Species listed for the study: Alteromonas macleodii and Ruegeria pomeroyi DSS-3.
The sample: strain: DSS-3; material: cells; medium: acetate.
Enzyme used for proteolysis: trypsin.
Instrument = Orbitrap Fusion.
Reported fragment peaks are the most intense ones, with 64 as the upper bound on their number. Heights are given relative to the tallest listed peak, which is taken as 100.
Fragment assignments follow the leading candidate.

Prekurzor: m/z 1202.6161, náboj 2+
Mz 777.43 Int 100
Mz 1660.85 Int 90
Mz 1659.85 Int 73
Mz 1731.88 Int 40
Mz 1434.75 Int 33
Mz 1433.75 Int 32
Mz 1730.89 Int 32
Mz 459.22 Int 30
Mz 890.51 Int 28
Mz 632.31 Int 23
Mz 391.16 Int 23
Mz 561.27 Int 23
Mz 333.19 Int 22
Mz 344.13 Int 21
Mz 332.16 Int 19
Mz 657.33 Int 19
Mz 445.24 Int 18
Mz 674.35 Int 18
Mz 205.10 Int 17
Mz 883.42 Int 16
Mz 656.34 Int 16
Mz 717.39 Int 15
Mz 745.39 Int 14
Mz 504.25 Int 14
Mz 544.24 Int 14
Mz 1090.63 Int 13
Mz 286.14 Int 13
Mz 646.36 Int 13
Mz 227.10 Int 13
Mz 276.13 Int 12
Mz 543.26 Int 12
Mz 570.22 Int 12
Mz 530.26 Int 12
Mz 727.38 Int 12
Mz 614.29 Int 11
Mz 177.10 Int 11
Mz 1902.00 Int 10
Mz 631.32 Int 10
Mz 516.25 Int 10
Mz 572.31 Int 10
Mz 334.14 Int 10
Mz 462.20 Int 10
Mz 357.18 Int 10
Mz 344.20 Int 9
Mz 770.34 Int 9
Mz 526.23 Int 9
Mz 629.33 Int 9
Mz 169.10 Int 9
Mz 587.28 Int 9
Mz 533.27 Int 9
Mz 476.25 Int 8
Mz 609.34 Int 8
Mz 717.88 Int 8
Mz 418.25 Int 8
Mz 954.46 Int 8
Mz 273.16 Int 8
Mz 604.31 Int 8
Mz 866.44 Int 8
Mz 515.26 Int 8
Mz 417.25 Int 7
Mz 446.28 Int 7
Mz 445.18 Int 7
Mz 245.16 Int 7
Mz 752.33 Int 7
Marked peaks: 169.10: AP internal, 177.10: a2+, 205.10: b2+, 227.10: PE internal, 276.13: b3+, 286.14: DLG internal, 332.16: PAY internal, 333.19: y2+, 334.14: FAD internal, 344.13: PMD internal, 357.18: ADLG internal, 391.16: b4+, 445.18: PMDT internal, 445.24: LPAY internal, 446.28: y3+, 476.25: a5+, 504.25: b5+, 533.27: a6+, 543.26: b6-H2O+, 544.24: PMDTV internal, 561.27: b6+, 570.22: PEPMD internal, 609.34: y4+, 631.32: PAYLW internal, 646.36: a7+, 656.34: b7-H2O+, 657.33: PMDTVL internal, 674.35: b7+, 727.38: b8-H2O+, 745.39: b8+, 777.43: y6+, 890.51: y7+, 1090.63: y9+, 1433.75: y12+, 1434.75: y12+ 13C, 1659.85: y14+, 1660.85: y14+ 13C, 1730.89: y15+, 1731.88: y15+ 13C
Potential peptides:
  GFADLGIAPEPMDTVLPAYLWK (99%)
Chemical formula: C114H170N24O31S
Monoisotopic mass: 2403.2185 Da
Mass error: -0.3 ppm
Cleavages seen: 14 of 21
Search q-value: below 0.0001
Protein match: NADH ubiquinone oxidoreductase, putative (SPO3772, Q5LLZ2)
Measured neutral mass: 2403.218 Da